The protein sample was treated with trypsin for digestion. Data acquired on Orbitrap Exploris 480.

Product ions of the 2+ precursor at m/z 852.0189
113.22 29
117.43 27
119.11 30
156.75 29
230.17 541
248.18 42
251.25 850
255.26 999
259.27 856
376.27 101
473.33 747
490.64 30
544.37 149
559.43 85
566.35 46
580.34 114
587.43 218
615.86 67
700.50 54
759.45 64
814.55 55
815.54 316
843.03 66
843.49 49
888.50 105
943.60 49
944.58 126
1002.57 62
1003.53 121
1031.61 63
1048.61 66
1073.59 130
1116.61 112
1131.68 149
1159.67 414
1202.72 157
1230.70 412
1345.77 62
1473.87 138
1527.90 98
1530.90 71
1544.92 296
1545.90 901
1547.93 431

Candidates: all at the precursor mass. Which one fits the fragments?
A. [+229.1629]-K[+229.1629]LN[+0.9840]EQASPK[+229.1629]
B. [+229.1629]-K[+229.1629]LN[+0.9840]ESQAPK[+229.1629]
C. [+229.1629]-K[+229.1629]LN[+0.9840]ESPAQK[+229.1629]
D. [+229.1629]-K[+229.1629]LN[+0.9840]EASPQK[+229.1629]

Candidate B. Matched b and y ion counts: 12 for A, 16 for B, 10 for C and 9 for D.

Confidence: confident
Interpreted peaks: y1 (376.27), y2 (473.33), y3 (544.37), y5 (759.45), y6 (888.50), y7 (1003.53), y8 (1116.61), b1 (587.43), b2 (700.50), b3 (815.54), b4 (944.58), b5 (1031.61), b6 (1159.67), b6^2+ (580.34), b7 (1230.70), b7^2+ (615.86), a1 (559.43), a6 (1131.68), a7 (1202.72), precursor-H2O^2+ (843.03), precursor-NH3^2+ (843.49), tag ion (230.17)